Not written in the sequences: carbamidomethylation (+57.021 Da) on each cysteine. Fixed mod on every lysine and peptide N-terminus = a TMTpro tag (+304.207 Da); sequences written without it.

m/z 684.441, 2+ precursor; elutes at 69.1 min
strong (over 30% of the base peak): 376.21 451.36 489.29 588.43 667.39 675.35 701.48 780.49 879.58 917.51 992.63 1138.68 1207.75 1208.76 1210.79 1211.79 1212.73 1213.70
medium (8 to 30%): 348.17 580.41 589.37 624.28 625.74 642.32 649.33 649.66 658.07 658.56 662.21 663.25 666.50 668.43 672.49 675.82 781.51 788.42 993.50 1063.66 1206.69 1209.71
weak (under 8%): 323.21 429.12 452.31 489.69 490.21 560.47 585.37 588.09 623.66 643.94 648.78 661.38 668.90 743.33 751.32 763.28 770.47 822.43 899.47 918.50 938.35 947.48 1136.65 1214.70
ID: ALVLSEK [0.99]
Monoisotopic mass: 1366.8681 Da | Explained intensity: 50%
Assignments: 348.17 a1+, 376.21 b1+, 451.36 y1+, 452.31 y1+ 13C, 489.29 b2+, 560.47 a3+, 580.41 y2+, 588.43 b3+, 589.37 b3+ 13C, 649.33 y3-H2O+, 667.39 y3+, 668.43 y3+ 13C, 675.35 prec-H2O++, 701.48 b4+, 770.47 b5-H2O+, 780.49 y4+, 781.51 y4+ 13C, 788.42 b5+, 879.58 y5+, 899.47 b6-H2O+, 917.51 b6+, 918.50 b6+ 13C, 992.63 y6+, 993.50 y6+ 13C

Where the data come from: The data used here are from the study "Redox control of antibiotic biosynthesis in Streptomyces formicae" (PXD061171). Organism(s): Streptomyces formicae. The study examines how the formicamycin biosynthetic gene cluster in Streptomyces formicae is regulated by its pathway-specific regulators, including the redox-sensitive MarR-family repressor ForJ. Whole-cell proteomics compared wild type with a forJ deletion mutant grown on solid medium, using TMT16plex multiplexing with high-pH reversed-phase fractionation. Sample conditions: material: whole-cell biomass; medium: SFM agar; time: 5 days growth. Protease: trypsin. The spectra come from Orbitrap Eclipse, and fragmentation was by CID. MS2 resolution: low (0.5 m/z tolerance).